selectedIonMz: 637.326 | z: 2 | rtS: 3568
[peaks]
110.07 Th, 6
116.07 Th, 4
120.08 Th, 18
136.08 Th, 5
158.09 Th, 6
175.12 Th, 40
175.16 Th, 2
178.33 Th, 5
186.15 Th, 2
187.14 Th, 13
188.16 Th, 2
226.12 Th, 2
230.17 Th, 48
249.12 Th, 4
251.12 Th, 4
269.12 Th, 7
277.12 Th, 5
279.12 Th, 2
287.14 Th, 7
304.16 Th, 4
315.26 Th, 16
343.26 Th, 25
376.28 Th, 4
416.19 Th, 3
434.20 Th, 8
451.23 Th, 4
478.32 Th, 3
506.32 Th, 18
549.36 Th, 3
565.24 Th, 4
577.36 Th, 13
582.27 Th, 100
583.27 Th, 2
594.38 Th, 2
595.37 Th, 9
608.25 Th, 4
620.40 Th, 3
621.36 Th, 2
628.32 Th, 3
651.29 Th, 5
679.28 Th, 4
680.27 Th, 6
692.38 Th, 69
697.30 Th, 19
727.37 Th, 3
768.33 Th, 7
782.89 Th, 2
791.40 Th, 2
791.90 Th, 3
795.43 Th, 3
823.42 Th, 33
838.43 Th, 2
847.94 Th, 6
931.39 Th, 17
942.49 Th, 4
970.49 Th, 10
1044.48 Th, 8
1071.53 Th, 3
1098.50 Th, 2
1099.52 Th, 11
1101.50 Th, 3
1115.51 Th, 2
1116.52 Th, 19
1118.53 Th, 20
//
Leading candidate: [TMT6plex]-LYAN[Deamidated]MFER - near certain
Mods: a TMT 6/10/11-plex tag on the N-terminus and deamidation on N4 | Elemental formula: C55[13C]4H89N12[15N]O16S | Calculated mass: 1272.6375 Da | Intensity explained: 76% | Cleavages seen: 7 of 7 | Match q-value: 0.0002 | Measured neutral mass: 1272.637 Da | Order not shown by the fragments: none
Annotated peaks:
imm. F: 120.08
imm. Y: 136.08
y1-NH3+: 158.09
y1+: 175.12
tag ion: 230.17
FE-CO internal: 249.12
MF-CO internal: 251.12
FE internal: 277.12
MF internal: 279.12
y2-NH3+: 287.14
y2+: 304.16
a1+: 315.26
b1+: 343.26
y3-NH3+: 434.20
y3+: 451.23
a2+: 478.32
b2+: 506.32
a3+: 549.36
y4-NH3+: 565.24
b3+: 577.36
y4+: 582.27
parent-H2O++: 628.32
y5-H2O+: 679.28
y5-NH3+: 680.27
b4+: 692.38
y5+: 697.30
y6+: 768.33
a5+: 795.43
b5+: 823.42
y7+: 931.39
a6+: 942.49
b6+: 970.49

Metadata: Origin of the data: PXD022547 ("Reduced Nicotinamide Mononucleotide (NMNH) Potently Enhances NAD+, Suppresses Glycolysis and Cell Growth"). The specimen is from Homo sapiens. Sample details: material: cultured cells. Protease: trypsin. Instrument = Orbitrap Fusion Lumos; fragmentation = HCD.